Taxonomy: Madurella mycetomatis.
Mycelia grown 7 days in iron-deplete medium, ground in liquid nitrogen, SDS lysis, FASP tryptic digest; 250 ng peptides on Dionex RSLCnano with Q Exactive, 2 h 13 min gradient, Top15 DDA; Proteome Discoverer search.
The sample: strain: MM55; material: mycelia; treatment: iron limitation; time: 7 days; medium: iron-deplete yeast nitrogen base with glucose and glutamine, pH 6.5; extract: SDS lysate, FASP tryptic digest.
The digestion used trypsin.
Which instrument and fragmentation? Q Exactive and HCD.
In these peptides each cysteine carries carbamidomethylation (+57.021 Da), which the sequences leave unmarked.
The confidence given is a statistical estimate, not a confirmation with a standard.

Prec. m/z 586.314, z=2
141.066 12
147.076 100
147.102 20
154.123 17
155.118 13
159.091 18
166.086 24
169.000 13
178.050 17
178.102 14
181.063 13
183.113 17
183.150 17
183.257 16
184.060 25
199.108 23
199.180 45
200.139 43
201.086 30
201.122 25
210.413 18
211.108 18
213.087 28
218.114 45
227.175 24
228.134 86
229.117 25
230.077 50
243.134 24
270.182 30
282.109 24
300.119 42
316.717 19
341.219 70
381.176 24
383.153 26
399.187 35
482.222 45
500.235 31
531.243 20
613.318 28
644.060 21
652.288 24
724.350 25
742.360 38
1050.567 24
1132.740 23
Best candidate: TPDSVLEVIAQ
Assignment confidence: confident, 99%
Protein's organism: Madurella mycetomatis
Neutral mass: 1170.613 Da
Termini: one end was not made by the enzyme
Stretches of unproven order: T1-P2, D3-V5, V8-I9
Peak labels: 147.076 -> y1, 199.108 -> b2, 201.086 -> y2-NH3, 218.114 -> y2, 282.109 -> PDS-H2O internal, 300.119 -> PDS internal, 383.153 -> b4-H2O, 399.187 -> PDSV internal, 482.222 -> b5-H2O, 500.235 -> b5, 613.318 -> b6, 724.350 -> b7-H2O, 742.360 -> b7